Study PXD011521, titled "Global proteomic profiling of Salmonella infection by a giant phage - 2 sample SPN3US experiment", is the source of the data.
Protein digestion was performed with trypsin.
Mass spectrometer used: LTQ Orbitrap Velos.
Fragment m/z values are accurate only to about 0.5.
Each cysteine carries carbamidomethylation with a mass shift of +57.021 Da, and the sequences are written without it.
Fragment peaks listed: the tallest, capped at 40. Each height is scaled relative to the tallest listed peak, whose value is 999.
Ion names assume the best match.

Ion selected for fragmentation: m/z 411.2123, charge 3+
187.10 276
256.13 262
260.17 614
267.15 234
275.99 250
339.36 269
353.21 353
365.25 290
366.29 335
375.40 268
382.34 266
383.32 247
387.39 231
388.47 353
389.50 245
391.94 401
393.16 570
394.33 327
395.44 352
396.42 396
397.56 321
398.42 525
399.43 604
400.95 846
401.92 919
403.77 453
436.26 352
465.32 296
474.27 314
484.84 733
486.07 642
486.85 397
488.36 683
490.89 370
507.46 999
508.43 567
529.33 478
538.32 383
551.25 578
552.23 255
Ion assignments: 365.25: y(3) +AFK, 436.26: y(4) +A, 353.21: y(7)++ +DGP, 474.27: y(9)++ +LE, 538.32: y(10)++ +Q, 465.32: y(9)-H2O++, 267.15: b(3)-H2O or y(5)++
Potential peptides:
* GVQLEDGPAAFK [good]
PTMs: none; Calculated mass: 1230.6245 Da; Precursor mass error: -7.6 ppm; Matched intensity: 13%; Backbone bonds with an ion: 5 of 11; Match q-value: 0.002; Neutral mass: 1230.615 Da